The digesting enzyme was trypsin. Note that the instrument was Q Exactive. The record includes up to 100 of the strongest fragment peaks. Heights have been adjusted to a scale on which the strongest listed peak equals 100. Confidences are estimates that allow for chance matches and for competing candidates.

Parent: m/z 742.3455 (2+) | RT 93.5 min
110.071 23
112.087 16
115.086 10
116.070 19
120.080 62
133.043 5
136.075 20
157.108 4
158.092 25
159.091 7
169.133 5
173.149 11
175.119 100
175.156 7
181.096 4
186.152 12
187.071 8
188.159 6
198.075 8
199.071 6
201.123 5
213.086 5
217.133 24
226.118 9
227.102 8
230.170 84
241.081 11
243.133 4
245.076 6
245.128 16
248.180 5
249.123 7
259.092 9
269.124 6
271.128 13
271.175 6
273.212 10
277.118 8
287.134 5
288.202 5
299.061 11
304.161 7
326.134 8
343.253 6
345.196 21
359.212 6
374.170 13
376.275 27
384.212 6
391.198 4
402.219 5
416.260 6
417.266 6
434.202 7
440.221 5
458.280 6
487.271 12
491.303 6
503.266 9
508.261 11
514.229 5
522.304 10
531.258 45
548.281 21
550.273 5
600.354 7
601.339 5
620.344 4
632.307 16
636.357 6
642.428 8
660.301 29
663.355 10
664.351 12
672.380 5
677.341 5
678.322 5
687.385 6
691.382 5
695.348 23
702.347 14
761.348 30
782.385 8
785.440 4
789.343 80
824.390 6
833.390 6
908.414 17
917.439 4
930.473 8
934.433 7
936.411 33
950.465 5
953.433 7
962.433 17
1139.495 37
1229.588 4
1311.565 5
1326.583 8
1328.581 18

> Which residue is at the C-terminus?
Arginine, R.

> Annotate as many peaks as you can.
- y1 +R, 175.119
- y2 +E, 304.161
- y4 +PF, 548.281
- y5 +F, 695.348
- y6 +E, 824.390
- y7 +E, 953.433
- y9 +GE, 1139.495
- b1 +(tmt)-D, 345.196
- b2 +G, 402.219
- b3 +E, 531.258
- b4 +E, 660.301
- b5 +E, 789.343
- b6 +F, 936.411
- y1-H2O, 157.108
- y1-NH3, 158.092
- y2-NH3, 287.134
- y3-NH3, 434.202
- y5-H2O, 677.341
- y5-NH3, 678.322
- a3, 503.266
- a4, 632.307
- a5, 761.348
- a6, 908.414
- internal GE, 187.071
- internal FP-CO, 217.133
- internal EE-H2O, 241.081
- internal FP, 245.128
- internal EF-CO, 249.123
- internal EE, 259.092
- internal EF, 277.118
- internal EFP, 374.170
- Imm-R-NH3, 112.087
- Imm-F, 120.080
- cleaved tag, 230.170

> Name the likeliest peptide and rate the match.
(tmt)-DGEEEFPFER, probability 99%

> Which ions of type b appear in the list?
b1, b2, b3, b4, b5 and b6.